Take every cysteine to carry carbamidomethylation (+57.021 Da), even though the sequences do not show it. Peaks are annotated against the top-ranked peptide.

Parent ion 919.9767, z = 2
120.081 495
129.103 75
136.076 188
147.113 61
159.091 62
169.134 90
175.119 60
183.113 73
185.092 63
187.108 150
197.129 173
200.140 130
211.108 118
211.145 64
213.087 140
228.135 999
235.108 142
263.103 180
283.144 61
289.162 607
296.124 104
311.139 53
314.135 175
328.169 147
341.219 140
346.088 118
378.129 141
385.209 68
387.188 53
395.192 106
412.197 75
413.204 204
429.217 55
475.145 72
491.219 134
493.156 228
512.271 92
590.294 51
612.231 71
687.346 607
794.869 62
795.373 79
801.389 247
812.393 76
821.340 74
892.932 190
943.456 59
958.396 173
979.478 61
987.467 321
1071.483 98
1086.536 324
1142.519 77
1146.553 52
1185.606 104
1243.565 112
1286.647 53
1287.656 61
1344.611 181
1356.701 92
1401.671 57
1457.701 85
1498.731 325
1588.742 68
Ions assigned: y(1) at 147.113, y(4) at 590.294, y(5) at 687.346, y(6) at 801.389, y(7) at 987.467, y(8) at 1086.536, y(9) at 1185.606, y(10) at 1286.647, y(11) at 1401.671, y(12) at 1498.731, b(2) at 228.135, b(3) at 341.219, y(1)-H2O at 129.103, y(3)-NH3 at 387.188, b(2)-NH3 at 211.108, a(2) at 200.140, internal-PDT-H2O at 296.124, internal-PDT at 314.135, internal-PWQ at 412.197, internal-PDTV at 413.204, internal-PDTVV at 512.271, immonium W at 159.091, y(10) iso1 at 1287.656
Interpretation: INLPDTVVWNPWQEK [99%]
Modified residues: none
Calculated mass: 1837.9363 Da
Error: +1.4 ppm
Matched intensity: 46%
Backbone bonds with an ion: 11 of 14
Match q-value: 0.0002
Protein: glucose-6-phosphate 1-epimerase (LOC116306097, A0A6P8IXY1)
Precursor neutral mass: 1837.939 Da
Order taken from the database: I1-N2, W12-E14

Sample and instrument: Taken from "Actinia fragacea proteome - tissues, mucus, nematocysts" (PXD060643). The biological material was derived from Actinia fragacea. Sample conditions: extract: SDT buffer protein extract, trypsin digest. Protease used: trypsin. Precursors were fragmented using HCD; instrument: Q Exactive HF.